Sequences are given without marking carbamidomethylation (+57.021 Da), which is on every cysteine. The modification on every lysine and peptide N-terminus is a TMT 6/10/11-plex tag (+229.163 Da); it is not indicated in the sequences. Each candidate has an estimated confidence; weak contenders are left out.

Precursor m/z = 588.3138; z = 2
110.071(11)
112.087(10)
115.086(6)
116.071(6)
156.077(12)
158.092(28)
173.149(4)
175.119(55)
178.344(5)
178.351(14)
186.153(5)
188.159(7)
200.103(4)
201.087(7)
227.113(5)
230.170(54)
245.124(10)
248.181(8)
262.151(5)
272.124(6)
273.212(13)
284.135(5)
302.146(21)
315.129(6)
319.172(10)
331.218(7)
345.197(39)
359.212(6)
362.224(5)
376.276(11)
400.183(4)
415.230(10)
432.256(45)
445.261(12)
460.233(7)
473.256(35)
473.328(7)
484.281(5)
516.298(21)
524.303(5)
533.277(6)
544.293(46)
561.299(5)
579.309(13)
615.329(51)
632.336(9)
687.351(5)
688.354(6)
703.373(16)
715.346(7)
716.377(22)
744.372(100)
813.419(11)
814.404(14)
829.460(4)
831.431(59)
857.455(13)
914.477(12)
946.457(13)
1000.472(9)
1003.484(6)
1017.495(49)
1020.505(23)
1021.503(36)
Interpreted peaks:
112.087: immonium R-NH3
158.092: y1-NH3
175.119: y1
200.103: int QA
201.087: int AE
230.170: tag ion
245.124: y2-NH3
262.151: y2
272.124: int AAE
302.146: y3-NH3
319.172: y3
345.197: b1
400.183: int QAAE
415.230: y4-NH3
432.256: y4
445.261: a2
473.256: b2
516.298: a3
544.293: b3
561.299: y5
579.309: prec-H2O++
615.329: b4
632.336: y6
703.373: y7
716.377: a5
744.372: b5
813.419: y8-H2O
814.404: y8-NH3
829.460: a6
831.431: y8
857.455: b6
914.477: b7
Candidate: DQAAEIGSR [99%]
Molecular formula: C45[13C]4H83N14[15N]O18 | Calculated mass: 1174.6145 Da | Backbone bonds with an ion: 8 of 8 | From protein: Mitochondrial import inner membrane translocase subunit TIM50 (TIMM50, Q3ZCQ8) | Location: 35-43 | Species: Homo sapiens | Measured neutral mass: 1174.613 Da | Cleavage: one end was not made by the enzyme | Order taken from the database: none

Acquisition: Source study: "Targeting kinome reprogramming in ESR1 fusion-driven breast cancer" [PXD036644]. Species in the dataset: Homo sapiens and Mus musculus. Cryo-pulverized tumors lysed in 8M urea, LysC/trypsin digested, TMT11 labelled, high-pH RP fractionated (96 to 25 fractions); Fe-NTA phosphopeptide enrichment; Easy-nLC 1200 with Orbitrap Fusion Lumos, HCD. Digestion of the proteins employed trypsin. Dissociation method: HCD.